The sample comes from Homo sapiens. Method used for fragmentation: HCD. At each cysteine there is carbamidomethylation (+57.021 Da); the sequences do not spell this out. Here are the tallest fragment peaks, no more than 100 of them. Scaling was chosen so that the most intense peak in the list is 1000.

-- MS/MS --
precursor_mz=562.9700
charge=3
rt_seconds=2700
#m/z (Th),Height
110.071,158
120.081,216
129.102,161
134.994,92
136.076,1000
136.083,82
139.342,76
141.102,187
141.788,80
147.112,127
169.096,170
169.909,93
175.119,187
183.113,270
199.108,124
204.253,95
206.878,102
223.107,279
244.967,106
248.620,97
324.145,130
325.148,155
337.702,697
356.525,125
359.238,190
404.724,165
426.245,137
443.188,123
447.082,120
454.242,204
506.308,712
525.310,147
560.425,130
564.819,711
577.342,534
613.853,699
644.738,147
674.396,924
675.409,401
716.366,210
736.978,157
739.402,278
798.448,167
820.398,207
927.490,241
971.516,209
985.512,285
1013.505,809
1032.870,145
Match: [-17.0265]-QVSYVRPAEPAFLAR
Estimated confidence: 0.99
Elemental formula: C78H119N21O21; Calculated mass: 1685.8889 Da; Explained intensity: 59%; Cleavages seen: 7 of 14; Protein match: Uncharacterized protein KIAA1143 (KIAA1143, Q96AT1); Measured neutral mass: 1685.888 Da; Order taken from the database: Q1-Y4, V5-R6, P7-E9, L13-A14
Assignments: y1 175.119, y3 359.238, y4 506.308, y5 577.342, y6 674.396, y6^2+ 337.702, y9 971.516, y11^2+ 613.853, b6 716.366, b9 1013.505, b4-H2O 443.188, a2 183.113, a9 985.512, int(PA-CO) 141.102, int(PA) 169.096, int(RPAE) 454.242, Imm-F 120.081, Imm-Y 136.076